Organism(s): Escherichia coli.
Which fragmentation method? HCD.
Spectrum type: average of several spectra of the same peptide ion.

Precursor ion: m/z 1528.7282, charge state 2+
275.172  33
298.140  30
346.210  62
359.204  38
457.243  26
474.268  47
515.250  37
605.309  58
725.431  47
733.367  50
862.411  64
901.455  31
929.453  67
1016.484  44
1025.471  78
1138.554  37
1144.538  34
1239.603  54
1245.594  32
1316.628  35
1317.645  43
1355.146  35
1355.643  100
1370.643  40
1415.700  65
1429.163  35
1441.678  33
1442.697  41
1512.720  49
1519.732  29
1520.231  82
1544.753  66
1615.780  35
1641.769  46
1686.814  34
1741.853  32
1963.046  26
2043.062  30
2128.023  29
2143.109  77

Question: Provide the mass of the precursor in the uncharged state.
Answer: The m/z less the proton mass (1.00728), all multiplied by 2, is 3055.442 Da.

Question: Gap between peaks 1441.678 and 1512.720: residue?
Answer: Gap of 71.042 observed, consistent with residue mass 71.037 for alanine (A).

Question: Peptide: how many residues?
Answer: It contains 28 residues.

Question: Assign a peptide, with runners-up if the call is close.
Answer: ISFPAEFHSQTAVEAAMTLYEQMQAAGK - almost certain

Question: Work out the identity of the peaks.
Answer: 275.172 is y(3), 298.140 is internal PAE, 346.210 is y(4), 457.243 is y(5)-NH3, 474.268 is y(5), 605.309 is y(6), 733.367 is y(7), 862.411 is y(8), 901.455 is a(8), 929.453 is b(8), 1016.484 is b(9), 1025.471 is y(9), 1138.554 is y(10), 1144.538 is b(10), 1239.603 is y(11), 1245.594 is b(11), 1316.628 is b(12), 1317.645 is b(12) iso1, 1355.146 is y(25)++, 1355.643 is y(25)++ iso1, 1370.643 is y(12), 1415.700 is b(13), 1441.678 is y(13), 1442.697 is y(13) iso1, 1512.720 is y(14), 1519.732 is precursor-H2O++, 1520.231 is precursor-NH3++, 1544.753 is b(14), 1615.780 is b(15), 1641.769 is y(15), 1686.814 is b(16), 2128.023 is y(20)

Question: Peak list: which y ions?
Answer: y3, y4, y5, y6, y7, y8, y9, y10, y11, y12, y13, y14, y15, y20 and y25.

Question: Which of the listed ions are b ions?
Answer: b8, b9, b10, b11, b12, b13, b14, b15 and b16.

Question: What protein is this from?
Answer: 2-methylcitrate dehydratase (prpD, P77243), residues 285 to 312.

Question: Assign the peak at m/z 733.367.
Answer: What appears at m/z 733.367 is y(7), namely the last 7 residues (QMQAAGK), charge 1+.